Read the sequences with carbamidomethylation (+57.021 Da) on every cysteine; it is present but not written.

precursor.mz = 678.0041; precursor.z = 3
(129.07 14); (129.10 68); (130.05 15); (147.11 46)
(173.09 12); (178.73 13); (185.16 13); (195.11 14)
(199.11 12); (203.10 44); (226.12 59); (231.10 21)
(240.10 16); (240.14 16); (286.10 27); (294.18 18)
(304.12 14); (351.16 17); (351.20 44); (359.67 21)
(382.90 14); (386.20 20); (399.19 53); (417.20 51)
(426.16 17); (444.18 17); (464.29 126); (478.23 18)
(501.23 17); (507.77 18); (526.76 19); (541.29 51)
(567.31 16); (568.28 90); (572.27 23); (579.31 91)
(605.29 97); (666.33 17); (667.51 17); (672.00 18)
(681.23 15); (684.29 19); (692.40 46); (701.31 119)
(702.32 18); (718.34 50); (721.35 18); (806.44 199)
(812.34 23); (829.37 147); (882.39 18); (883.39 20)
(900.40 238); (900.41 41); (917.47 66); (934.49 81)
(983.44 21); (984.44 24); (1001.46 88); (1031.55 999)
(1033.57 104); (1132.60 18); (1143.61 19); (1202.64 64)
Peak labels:
y1	147.11
y2	294.18
y3	351.20
y4	464.29
y5	579.31
y6	692.40
y7	806.44
y8	934.49
y9	1031.55
y10	1132.60
b3	386.20
b5	572.27
b6	701.31
b6++	351.16
b7	829.37
b8	900.40
b9	1001.46
b9++	501.23
y1-H2O	129.10
y8-NH3	917.47
y9-NH3++	507.77
b2-H2O	240.14
b6-NH3	684.29
b7-NH3	812.34
b8-H2O	882.39
b8-NH3	883.39
b9-H2O	983.44
b9-NH3	984.44
b13-H2O++	718.34
parent-H2O+++	672.00
internal AT	173.09
internal TP	199.11
internal PQ	226.12
internal PQNLD	568.28
Hits:
  KEQEGEQATPQNLDLGFK 0.99
PTMs: none | Theoretical neutral mass: 2030.9909 Da | Precursor mass error: -0.2 ppm | Backbone bonds with an ion: 14 of 17 | From protein: NECAP-like protein CG9132 (LOC113504499, A0A7E5WQJ5) | Location: 129-146 | Species: Trichoplusia ni | Precursor neutral mass: 2030.990 Da | Residues whose order the peaks leave open: K1-Q3, E4-G5

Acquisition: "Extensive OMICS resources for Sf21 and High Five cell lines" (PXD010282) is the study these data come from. Organisms in this study: Spodoptera frugiperda and Trichoplusia ni. The sample: strain: High Five; material: cells; extract: tryptic peptides, high pH reversed-phase prefractionated; method: MaxQuant Andromeda peak list, HCD FTMS. The enzyme used for digestion was trypsin. Note that fragments of known charge are reported as if singly charged.